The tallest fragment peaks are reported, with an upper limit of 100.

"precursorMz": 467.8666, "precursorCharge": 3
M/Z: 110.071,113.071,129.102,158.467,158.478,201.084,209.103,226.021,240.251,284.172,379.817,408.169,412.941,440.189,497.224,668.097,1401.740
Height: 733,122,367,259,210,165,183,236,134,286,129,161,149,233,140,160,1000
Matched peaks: y2+ (284.17), y9++ (497.22), y1-H2O+ (129.10), imm(H) (110.07)
Putative peptide: M[Oxidation]NFSHGSPEDHK
Confidence: weak, 60%
Observed mass: 1400.578 Da

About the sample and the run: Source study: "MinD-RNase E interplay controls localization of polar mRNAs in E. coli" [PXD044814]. Origin (species): Escherichia coli. Minicells purified and lysed; anti-GFP pull-down of MS2-GFP-bound mRNA-protein complexes; on-bead trypsin digestion, C18 stage tips; nano-UPLC (Easy-nLC1000) 240-min gradient on Q Exactive Plus, HCD; MaxQuant/Perseus analysis. Experimental condition: strain: chi1488 (minicell-producing); material: minicells (cell poles); extract: anti-GFP pull-down of MS2-GFP-bound RNA, on-bead tryptic digest. Protein digestion was performed with trypsin. MS used: Q Exactive Plus. The peak lists were processed by MaxQuant, which moves fragments of known charge to their 1+ m/z.